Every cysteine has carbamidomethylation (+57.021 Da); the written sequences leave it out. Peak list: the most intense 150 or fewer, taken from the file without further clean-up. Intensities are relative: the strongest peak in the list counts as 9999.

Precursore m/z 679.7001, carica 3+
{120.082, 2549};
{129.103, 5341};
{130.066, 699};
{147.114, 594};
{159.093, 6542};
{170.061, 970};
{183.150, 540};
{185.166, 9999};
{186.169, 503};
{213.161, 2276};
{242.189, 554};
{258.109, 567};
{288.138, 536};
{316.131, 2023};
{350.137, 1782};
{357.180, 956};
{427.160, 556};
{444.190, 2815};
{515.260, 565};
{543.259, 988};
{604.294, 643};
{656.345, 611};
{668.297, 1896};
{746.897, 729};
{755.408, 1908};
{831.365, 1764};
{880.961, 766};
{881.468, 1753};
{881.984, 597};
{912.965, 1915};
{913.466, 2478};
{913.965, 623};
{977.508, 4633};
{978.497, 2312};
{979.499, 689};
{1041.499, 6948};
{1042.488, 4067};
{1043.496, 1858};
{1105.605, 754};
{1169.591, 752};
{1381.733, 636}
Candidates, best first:
- LVWEQVLKPLYGM[Oxidation]TTDK, probability 99%
Elemental formula: C94H149N21O27S | Error: +6.5 ppm | Bond coverage: 8 of 16 | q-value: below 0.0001 | Measured neutral mass: 2036.078 Da
Annotation: 147.114 [y1 +K], 668.297 [y6], 831.365 [y7 +Y], 1041.499 [y9 +PL], 1169.591 [y10 +K], 1381.733 [y12 +VL], 912.965 [y15^2+ +WEQ], 213.161 [b2 +LV], 656.345 [b5 +WEQ], 755.408 [b6 +V], 129.103 [y1-H2O], 604.294 [y6-CH4SO], 746.897 [y13-NH3^2+], 185.166 [a2], 242.189 [int. LK], 258.109 [int. EQ], 288.138 [int. WE-CO], 316.131 [int. WE], 357.180 [int. EQV], 444.190 [int. WEQ], 543.259 [int. VWEQ], 159.093 [imm(W)], 186.169 [a2 isotope], 913.466 [y15^2+ isotope], 913.965 [y15^2+ 2nd isotope]

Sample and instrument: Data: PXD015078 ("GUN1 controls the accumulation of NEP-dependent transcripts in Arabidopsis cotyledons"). Derived from Arabidopsis thaliana. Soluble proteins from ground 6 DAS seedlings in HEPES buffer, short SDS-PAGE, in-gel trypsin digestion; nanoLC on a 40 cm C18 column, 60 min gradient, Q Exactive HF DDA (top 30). Conditions of this sample: strain: Col-0; genotype: wild type; material: seedlings (cotyledons); treatment: lincomycin; time: 6 days after sowing; extract: soluble protein fraction. Enzyme used for proteolysis: trypsin.